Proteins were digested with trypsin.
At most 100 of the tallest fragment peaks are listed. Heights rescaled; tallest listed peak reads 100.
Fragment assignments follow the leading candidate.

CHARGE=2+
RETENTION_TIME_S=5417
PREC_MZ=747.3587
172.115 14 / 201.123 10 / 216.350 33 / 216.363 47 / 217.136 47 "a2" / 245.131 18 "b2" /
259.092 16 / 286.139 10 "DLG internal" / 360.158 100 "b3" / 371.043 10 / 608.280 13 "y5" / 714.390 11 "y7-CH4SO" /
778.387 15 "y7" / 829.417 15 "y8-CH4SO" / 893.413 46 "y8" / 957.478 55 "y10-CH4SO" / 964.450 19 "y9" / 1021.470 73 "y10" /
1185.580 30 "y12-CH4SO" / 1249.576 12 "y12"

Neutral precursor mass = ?
1492.703 Da, i.e. (m/z − 1.00728) × 2.

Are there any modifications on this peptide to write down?
Yes. Modification(s): oxidation on M11.

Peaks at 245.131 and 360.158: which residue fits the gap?
Taking the difference yields 115.027, in agreement with aspartate (D), residue mass 115.027.

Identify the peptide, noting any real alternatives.
MLDLGADAVQM[+15.9949]GTR
Assignment confidence: very high, 99%

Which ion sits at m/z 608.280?
Assignment for m/z 608.280: y5, i.e. the last 5 residues (QMGTR), charge 1+.

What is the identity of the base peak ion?
The signal at m/z 360.158 corresponds to b3, namely the first 3 residues (MLD), charge 1+.